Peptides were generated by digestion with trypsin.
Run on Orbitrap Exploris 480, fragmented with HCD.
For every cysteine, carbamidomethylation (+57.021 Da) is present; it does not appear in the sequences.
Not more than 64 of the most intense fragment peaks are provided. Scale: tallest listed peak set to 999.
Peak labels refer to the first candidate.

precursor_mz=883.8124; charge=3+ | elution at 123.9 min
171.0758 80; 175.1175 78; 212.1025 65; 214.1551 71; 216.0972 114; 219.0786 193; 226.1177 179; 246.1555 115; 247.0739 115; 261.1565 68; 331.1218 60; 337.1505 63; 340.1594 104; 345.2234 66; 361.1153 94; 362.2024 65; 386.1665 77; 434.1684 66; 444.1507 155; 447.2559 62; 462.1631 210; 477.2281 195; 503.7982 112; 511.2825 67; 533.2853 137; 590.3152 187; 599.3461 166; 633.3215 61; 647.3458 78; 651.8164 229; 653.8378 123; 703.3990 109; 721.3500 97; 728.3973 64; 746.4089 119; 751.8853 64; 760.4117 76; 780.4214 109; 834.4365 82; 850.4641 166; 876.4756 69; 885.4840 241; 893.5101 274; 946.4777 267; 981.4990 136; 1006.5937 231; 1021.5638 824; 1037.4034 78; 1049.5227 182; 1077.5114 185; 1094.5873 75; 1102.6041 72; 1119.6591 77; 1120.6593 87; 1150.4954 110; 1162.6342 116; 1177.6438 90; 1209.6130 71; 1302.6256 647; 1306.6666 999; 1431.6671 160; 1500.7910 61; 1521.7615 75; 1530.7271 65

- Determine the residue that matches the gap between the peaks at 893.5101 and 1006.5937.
  Gap: 113.0836 | Match: leucine or isoleucine (L/I) | Residue mass: 113.0841

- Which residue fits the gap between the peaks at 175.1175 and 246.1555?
  Observed difference: 71.0380. Matching residue: alanine (A). Residue mass: 71.0371.

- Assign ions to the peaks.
  y(1) 175.1175 | y(2) 246.1555 | y(3) 345.2234 | y(5) 533.2853 | y(7) 760.4117 | y(9) 946.4777 | y(10) 1077.5114 | y(12) 1302.6256 | y(12)^2 651.8164 | y(13) 1431.6671 | y(14) 1530.7271 | b(8) 780.4214 | b(9) 893.5101 | b(10) 1006.5937 | b(9)-NH3 876.4756 | a(2) 214.1551 | int. GPA 226.1177

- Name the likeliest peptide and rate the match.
  1. QLLAEGPAIILVEPQMGENIGMVAR - very high
Another precursor seems to contribute: DMGGTPDLMFIIDTNK (2+, m/z 884.43): b(2) 247.0739 | y(2) 261.1565 | b(4) 361.1153 | y(3) 362.2024 | b(5) 462.1631 | y(4) 477.2281 | y(5) 590.3152 | y(6) 703.3990 | y(7) 850.4641 | y(8) 981.4990 | y(9) 1094.5873 | y(10) 1209.6130 | y(11) 1306.6666 | y(14) 1521.7615